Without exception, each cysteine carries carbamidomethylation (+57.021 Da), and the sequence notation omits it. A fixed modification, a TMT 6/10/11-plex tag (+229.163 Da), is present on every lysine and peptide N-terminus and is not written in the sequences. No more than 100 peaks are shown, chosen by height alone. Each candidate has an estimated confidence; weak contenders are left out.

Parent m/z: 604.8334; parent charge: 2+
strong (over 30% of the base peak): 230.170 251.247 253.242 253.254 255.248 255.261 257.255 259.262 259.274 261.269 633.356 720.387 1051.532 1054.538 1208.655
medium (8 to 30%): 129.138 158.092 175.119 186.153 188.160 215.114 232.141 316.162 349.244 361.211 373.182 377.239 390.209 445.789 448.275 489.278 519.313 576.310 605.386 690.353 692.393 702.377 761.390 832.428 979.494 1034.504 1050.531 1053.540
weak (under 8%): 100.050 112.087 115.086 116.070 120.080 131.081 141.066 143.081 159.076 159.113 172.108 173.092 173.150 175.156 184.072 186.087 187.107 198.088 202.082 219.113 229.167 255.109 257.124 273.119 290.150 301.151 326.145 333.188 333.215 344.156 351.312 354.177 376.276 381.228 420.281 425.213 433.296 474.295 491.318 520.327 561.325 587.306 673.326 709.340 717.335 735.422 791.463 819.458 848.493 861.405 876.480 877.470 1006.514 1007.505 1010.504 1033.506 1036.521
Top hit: FAANSVGTGR, probability 99%
PTMs: only the fixed ones
Molecular formula: C49[13C]4H86N15[15N]O16
Calculated mass: 1207.6512 Da
Explained intensity: 36%
From protein: Hemicentin (MGAL_10B047027, A0A8B6FU41)
Termini: one end was not made by the enzyme
What each peak is: 230.170 (cleaved tag), 633.356 (b4), 720.387 (b5), 1208.655 (precursor), 129.138 (reporter), 832.428 (y9), 448.275 (b2), 377.239 (b1), 175.119 (y1), 349.244 (a1), 519.313 (b3), 158.092 (y1-NH3), 702.377 (b5-H2O), 692.393 (a5), 215.114 (y2-NH3), 761.390 (y8), 373.182 (y4-NH3), 232.141 (y2), 316.162 (y3-NH3), 690.353 (y7), 390.209 (y4), 576.310 (y6), 489.278 (y5), 819.458 (b6), 673.326 (y7-NH3), 420.281 (a2), 112.087 (Imm-R-NH3), 876.480 (b7), 344.156 (int AANS), 333.188 (y3), 120.080 (Imm-F), 273.119 (int ANS), 491.318 (a3), 257.124 (int AAN), 791.463 (a6), 301.151 (int NSV), 255.109 (int ANS-H2O)

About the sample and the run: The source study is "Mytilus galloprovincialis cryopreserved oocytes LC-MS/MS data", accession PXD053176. Biological source: Mytilus galloprovincialis. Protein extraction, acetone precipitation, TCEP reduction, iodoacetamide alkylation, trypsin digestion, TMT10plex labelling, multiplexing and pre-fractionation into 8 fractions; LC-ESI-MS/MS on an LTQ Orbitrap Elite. Recorded for this sample: material: oocytes; multiplexed conditions: seawater control, DMSO 1.5 M, ethylene glycol 1.5 M, each cryoprotectant with flash freezing or monitored slow freezing; fraction: 6. Protease for the digest: trypsin. For these measurements the instrument was LTQ Orbitrap Elite.